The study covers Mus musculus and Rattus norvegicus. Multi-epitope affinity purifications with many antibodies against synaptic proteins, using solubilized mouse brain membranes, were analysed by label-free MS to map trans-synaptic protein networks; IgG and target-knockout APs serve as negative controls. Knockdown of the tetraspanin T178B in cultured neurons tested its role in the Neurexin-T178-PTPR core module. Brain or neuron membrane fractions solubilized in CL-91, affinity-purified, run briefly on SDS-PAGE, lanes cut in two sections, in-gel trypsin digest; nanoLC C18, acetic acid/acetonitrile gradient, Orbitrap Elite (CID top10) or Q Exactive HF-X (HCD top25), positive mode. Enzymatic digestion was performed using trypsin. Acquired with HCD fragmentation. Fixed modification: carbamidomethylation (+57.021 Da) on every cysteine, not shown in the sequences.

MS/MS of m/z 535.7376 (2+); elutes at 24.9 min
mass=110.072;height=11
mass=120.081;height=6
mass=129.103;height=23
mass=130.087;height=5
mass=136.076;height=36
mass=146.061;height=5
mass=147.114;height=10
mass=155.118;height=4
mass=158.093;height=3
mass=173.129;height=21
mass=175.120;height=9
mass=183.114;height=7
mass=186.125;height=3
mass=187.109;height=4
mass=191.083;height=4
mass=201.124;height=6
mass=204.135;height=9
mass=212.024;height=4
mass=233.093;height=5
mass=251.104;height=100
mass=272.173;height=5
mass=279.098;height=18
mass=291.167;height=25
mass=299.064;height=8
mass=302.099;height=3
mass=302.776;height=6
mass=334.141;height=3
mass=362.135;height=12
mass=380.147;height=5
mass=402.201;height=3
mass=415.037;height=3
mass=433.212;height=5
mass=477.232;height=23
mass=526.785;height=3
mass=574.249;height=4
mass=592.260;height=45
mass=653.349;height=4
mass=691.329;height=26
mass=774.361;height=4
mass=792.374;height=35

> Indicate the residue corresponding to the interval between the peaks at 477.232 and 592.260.
With a residue mass of 115.027, aspartate (D) matches the gap of 115.028.

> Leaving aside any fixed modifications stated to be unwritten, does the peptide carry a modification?
No, none to report.

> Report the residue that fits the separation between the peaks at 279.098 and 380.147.
Peak-to-peak difference 101.049; matches threonine (T), residue mass 101.048.

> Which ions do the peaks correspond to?
y1 (147.11), y2 (204.14), y3 (291.17), y5 (477.23), y6 (592.26), y7 (691.33), y8 (792.37), b2 (279.10), b3 (380.15), y1-18 (129.10), y1-17 (130.09), y2-18 (186.13), y2-17 (187.11), y4-18 (402.20), y6-18 (574.25), y8-18 (774.36), b3-18 (362.14), a2 (251.10), int TV-28 (173.13), int TV-18 (183.11), int TV (201.12), int DGE (302.10), imm(Y) (136.08)

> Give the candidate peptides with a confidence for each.
DYTVDGESGK (99%)

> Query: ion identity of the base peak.
For m/z 251.104, the assignment is a2: the first 2 residues (DY), charge 1+, minus CO.

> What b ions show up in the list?
b2 and b3.